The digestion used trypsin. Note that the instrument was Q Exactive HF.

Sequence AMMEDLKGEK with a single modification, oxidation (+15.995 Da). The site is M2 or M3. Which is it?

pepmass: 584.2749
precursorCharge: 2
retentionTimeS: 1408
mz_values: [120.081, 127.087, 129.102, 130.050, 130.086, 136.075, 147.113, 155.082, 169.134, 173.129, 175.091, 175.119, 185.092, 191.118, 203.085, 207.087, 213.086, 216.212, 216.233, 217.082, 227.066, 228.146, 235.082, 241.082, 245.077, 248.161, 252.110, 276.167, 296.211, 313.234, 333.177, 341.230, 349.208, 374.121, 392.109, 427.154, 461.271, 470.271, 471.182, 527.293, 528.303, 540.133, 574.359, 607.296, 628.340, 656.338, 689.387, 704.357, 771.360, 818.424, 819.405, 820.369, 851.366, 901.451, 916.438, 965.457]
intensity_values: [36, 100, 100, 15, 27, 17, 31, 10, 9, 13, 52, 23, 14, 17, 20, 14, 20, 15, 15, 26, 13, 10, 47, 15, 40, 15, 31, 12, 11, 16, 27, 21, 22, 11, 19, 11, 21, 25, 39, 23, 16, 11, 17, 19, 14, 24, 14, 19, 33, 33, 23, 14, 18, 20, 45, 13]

What is seen for b(2) at 203.085 and y(8) at 965.457 fits M3 and does not fit M2. Site assignment: M3 (AMM(+15.99)EDLKGEK).

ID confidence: almost certain
Matched peaks:
y(1)-H2O 129.102
a(2) 175.091
y(7) 818.424
y(1) 147.113
y(1)-NH3 130.086
y(3) 333.177
y(4) 461.271
b(2) 203.085
y(5) 574.359
y(6) 689.387
y(8) 965.457